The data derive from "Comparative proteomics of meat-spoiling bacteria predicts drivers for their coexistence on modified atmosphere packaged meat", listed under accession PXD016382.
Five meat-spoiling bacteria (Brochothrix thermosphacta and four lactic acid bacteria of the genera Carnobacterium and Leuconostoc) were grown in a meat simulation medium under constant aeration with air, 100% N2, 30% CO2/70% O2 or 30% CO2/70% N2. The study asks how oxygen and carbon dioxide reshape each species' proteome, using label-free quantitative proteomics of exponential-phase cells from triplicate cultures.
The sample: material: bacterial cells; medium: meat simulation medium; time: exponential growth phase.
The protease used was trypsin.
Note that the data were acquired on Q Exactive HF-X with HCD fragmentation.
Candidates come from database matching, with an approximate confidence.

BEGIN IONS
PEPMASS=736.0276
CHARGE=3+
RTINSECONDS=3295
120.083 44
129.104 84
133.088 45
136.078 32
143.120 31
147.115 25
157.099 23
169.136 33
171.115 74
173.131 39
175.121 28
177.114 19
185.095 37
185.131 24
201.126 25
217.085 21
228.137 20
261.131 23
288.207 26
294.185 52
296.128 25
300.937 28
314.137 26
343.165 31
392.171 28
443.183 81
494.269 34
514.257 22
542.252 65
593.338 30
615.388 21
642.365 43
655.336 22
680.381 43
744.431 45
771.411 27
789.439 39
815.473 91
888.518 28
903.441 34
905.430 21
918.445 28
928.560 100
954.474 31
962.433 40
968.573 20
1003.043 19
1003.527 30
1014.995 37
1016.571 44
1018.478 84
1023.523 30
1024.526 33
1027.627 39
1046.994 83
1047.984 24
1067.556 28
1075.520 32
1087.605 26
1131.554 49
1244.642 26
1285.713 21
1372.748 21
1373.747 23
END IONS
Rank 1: LGGDDFDNKIIDYM[Oxidation]VAEFK - secure, 99%
Modified residues: oxidation on M14
Calculated mass: 2205.0300 Da
Matched intensity: 40%
Bond coverage: 12 of 18
Order taken from the database: D5-N8, I11-D12, Y13-M14, A16-E17
Explained peaks:
m/z 147.115: y1
m/z 294.185: y2
m/z 494.269: y4
m/z 593.338: y5
m/z 903.441: y7
m/z 1131.554: y9
m/z 1244.642: y10
m/z 1372.748: y11
m/z 1018.478: y17 2+
m/z 1046.994: y18 2+
m/z 171.115: b2
m/z 228.137: b3
m/z 343.165: b4
m/z 962.433: b9
m/z 1075.520: b10
m/z 129.104: y1-H2O
m/z 954.474: y8-CH4SO
m/z 1067.556: y9-CH4SO
m/z 1014.995: y18-CH4SO 2+
m/z 143.120: a2
m/z 120.083: imm F
m/z 136.078: imm Y
m/z 1373.747: y11 isotope